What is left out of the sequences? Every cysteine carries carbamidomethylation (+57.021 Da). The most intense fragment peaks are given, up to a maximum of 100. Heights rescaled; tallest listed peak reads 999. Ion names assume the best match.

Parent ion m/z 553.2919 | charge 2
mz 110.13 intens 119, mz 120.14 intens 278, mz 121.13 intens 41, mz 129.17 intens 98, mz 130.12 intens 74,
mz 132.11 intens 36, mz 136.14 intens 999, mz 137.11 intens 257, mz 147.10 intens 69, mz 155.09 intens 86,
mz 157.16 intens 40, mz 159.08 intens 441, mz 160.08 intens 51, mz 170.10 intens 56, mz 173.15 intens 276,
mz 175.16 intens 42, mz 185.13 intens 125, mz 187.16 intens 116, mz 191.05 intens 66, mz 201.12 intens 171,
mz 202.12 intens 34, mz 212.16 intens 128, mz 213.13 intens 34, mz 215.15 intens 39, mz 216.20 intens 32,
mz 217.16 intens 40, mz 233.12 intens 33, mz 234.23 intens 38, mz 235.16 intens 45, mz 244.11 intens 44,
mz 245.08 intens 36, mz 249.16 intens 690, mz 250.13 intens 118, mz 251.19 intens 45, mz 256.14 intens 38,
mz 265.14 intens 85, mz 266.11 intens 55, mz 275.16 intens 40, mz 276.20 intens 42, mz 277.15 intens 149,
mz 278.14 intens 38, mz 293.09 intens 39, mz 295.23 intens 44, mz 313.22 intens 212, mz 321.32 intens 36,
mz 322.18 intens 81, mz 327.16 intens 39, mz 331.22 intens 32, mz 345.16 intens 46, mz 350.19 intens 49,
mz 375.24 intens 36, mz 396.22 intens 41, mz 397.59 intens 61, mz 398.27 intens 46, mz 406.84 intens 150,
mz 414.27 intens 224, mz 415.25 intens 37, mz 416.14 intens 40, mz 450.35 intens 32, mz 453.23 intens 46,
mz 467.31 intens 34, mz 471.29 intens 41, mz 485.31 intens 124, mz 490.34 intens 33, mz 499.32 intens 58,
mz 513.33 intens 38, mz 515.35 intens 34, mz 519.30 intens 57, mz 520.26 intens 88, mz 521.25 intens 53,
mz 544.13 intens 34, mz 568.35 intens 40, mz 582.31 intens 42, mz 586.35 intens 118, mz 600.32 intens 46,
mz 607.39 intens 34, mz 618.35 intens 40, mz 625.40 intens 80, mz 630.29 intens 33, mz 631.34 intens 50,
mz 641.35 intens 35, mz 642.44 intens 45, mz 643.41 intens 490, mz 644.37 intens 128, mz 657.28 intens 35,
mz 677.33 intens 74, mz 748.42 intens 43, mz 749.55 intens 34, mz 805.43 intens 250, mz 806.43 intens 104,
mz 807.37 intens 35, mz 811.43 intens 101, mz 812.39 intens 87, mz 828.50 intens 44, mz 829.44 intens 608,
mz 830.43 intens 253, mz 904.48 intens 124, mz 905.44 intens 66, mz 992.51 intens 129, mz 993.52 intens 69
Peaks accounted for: 136.14 [Y immonium], 155.09 [y1], 159.08 [W immonium], 212.16 [y2], 249.16 [a2], 277.15 [b2], 295.23 [y3-H2O], 313.22 [y3], 322.18 [y7^2], 396.22 [y4-H2O], 414.27 [y4], 467.31 [y5-H2O], 485.31 [y5], 520.26 [b4], 568.35 [y6-H2O], 586.35 [y6], 625.40 [y7-H2O], 643.41 [y7], 644.37 [y7 isotope], 811.43 [y8-H2O], 829.44 [y8], 830.43 [y8 isotope], 992.51 [y9], 993.52 [y9 isotope]
Putative IDs: {"IYWGTATTGK(+8.01)": "confident"}
Formula: C45[13C]6H76N10[15N]2O15
Precursor mass error: -0.2 ppm
Protein: Tyrosine--tRNA ligase, cytoplasmic (YARS1, P54577)
Location: 38-47
Taxon: Homo sapiens
Order taken from the database: none

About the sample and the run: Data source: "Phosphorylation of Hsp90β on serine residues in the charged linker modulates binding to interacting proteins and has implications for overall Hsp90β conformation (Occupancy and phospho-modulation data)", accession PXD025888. Sample source (organism): Homo sapiens. Tandem mass spectra were obtained on Orbitrap Fusion. Expect fragment mass errors of up to 0.5 m/z.